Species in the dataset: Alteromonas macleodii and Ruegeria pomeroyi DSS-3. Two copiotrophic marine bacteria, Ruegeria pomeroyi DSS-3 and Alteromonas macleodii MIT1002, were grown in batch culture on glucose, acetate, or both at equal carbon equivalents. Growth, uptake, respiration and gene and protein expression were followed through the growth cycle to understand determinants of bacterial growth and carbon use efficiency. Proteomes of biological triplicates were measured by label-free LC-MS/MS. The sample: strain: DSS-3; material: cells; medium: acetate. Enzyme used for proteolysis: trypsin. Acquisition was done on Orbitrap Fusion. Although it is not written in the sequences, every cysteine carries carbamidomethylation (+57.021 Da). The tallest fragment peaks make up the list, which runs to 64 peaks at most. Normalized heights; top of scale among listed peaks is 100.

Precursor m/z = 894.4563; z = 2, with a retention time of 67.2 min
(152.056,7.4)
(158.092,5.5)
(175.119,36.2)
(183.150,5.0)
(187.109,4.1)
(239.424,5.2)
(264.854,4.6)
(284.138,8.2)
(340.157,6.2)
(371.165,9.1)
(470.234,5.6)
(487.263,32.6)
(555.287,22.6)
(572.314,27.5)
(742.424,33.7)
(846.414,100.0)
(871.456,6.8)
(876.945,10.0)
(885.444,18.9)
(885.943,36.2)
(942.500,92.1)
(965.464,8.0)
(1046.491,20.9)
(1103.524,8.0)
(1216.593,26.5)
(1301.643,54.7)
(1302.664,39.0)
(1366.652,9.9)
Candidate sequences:
1. VSGSRPFDAEGLPTQAR - 99%
Formula: C76H122N24O26
Calculated mass: 1786.8962 Da
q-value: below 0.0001
Protein: PmbA (SPO3442, Q5LMX0)
Neutral mass: 1786.898 Da
Order taken from the database: V1-S2, G3-R5, P6-D8, P13-A16
Ions assigned: 175.119 y1, 572.314 y5, 742.424 y7, 871.456 y8, 942.500 y9, 1301.643 y12, 187.109 b2, 487.263 b5, 846.414 b8, 1046.491 b10, 1103.524 b11, 1216.593 b12, 158.092 y1-NH3, 555.287 y5-NH3, 470.234 b5-NH3, 885.444 precursor-H2O^2, 885.943 precursor-NH3^2